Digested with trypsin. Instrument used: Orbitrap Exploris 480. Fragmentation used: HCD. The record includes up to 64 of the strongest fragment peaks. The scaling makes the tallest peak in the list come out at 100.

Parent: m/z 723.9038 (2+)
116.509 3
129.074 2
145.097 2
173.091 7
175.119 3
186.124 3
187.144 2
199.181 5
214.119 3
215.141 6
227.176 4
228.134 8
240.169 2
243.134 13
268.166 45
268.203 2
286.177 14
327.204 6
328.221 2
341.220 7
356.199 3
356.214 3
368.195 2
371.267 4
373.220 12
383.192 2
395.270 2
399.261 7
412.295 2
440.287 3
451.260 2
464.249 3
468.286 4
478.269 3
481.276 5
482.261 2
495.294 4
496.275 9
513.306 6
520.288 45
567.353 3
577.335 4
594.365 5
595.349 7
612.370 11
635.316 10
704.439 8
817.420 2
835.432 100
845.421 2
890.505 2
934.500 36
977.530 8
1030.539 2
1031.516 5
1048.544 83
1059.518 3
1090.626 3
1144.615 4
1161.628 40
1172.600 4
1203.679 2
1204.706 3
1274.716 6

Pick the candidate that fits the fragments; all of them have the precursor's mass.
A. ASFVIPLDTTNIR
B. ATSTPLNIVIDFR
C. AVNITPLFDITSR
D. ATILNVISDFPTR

D; ATILNVISDFPTR.

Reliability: high
Matched peaks: a(2) (145.097), b(2) (173.091), y(1) (175.119), internal-NV-28 (186.124), internal-TI-28 (187.144), internal-IL-28 (199.181), internal-NV (214.119), internal-TI (215.141), internal-IL (227.176), internal-LN (228.134), b(3)-18 (268.166), b(3) (286.177), internal-LNV (327.204), internal-TIL (328.221), internal-ILN (341.220), a(4) (371.267), y(3) (373.220), b(4) (399.261), internal-ILNV (440.287), b(5)-18 (495.294), b(5)-17 (496.275), b(5) (513.306), y(4) (520.288), b(6)-18 (594.365), b(6)-17 (595.349), b(6) (612.370), y(5) (635.316), y(7)-18 (817.420), y(7) (835.432), y(8) (934.500), y(9)-18 (1030.539), y(9)-17 (1031.516), y(9) (1048.544), y(10) (1161.628), y(11) (1274.716)